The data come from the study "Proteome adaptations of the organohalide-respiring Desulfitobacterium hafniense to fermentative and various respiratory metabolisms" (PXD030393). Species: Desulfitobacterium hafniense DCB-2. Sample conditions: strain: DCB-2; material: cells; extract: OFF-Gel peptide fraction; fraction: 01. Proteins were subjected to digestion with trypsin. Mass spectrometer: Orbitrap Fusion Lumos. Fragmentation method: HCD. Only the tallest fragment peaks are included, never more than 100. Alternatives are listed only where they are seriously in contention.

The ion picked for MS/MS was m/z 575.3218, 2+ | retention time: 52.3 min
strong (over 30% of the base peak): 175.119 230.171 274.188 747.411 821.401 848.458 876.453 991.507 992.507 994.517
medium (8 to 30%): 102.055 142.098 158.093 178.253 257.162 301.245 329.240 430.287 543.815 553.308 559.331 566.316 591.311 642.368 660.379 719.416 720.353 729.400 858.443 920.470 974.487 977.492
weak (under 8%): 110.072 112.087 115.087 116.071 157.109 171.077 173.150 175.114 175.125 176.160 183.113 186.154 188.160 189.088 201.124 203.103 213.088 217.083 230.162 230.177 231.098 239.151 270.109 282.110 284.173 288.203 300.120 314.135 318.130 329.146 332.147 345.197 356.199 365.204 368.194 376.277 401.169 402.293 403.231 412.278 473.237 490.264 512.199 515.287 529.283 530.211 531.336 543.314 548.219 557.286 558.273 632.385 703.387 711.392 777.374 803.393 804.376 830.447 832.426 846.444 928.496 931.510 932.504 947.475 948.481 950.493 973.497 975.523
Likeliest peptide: [TMT6plex]-VTETSEVR
Reliability: almost certain
PTMs: a TMT 6/10/11-plex tag on the N-terminus | Matched intensity: 65% | Bond coverage: 7 of 7 | Source protein: Acetolactate synthase (Dhaf_2482, B8FU96) | Organism: Desulfitobacterium hafniense | Neutral mass: 1148.629 Da
Annotation: y2 at 274.188, y1 at 175.119, b6 at 876.453, intact tag at 230.171, y7 at 821.401, b5 at 747.411, a6 at 848.458, b3 at 559.331, b1 at 329.240, b4 at 660.379, a1 at 301.245, y5 at 591.311, y1-NH3 at 158.093, b5-H2O at 729.400, y2-NH3 at 257.162, b6-H2O at 858.443, parent-H2O++ at 566.316, b2 at 430.287, b4-H2O at 642.368, Imm-E at 102.055, a5 at 719.416, y6 at 720.353, int(TE) at 231.098, a4 at 632.385, a3 at 531.336, b7 at 975.523, int(TET) at 332.147, y4 at 490.264, int(TE-H2O) at 213.088, int(SE) at 217.083, int(ETS-H2O) at 300.120, int(TET-H2O) at 314.135, Imm-R-NH3 at 112.087, int(ETS) at 318.130, int(TS) at 189.088, b2-H2O at 412.278, y4-NH3 at 473.237, y7-H2O at 803.393, y3 at 403.231, int(TE-CO) at 203.103, int(TS-H2O) at 171.077, a2 at 402.293, y7-NH3 at 804.376, y1-H2O at 157.109